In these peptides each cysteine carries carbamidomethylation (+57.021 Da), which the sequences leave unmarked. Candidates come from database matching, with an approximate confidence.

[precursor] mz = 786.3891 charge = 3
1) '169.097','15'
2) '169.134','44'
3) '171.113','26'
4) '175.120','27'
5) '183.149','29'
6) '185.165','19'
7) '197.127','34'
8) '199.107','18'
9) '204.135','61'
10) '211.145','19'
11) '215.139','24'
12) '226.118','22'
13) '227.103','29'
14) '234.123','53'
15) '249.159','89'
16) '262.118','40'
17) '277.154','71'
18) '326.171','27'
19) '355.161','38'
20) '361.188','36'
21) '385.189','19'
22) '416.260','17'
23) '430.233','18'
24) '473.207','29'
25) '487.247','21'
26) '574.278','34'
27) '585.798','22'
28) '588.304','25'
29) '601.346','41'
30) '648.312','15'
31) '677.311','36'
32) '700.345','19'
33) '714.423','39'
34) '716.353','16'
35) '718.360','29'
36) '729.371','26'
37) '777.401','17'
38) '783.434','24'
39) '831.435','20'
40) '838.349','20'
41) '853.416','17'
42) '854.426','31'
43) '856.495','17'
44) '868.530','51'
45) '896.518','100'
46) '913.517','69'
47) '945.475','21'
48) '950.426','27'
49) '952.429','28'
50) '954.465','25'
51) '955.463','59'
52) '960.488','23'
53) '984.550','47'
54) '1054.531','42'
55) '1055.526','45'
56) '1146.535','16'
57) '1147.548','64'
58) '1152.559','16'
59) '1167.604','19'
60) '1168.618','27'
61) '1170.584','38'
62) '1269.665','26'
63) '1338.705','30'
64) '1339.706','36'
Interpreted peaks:
y1 175.120
y4 416.260
y6 601.346
y7 714.423
y9 856.495
y10 913.517
y11 984.550
y14 1338.705
b2 262.118
b3 361.188
y16-NH3²⁺ 777.401
b4-NH3 473.207
a2 234.123
int PEQ 355.161
y14+i 1339.706
Likeliest peptide: NFVEEPAMTPEQAGAAINAGIAR [highly likely]
Molecular formula: C101H161N29O34S
Explained intensity: 26%
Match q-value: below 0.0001
Observed mass: 2356.145 Da

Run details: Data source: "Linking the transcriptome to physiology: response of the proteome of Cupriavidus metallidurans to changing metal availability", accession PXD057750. Sample origin: Cupriavidus metallidurans CH34. Conditions of this sample: medium: Tris-buffered mineral salt medium with sodium gluconate. Cleaved with trypsin. Mass spectrometer Orbitrap Exploris 480, fragmentation HCD.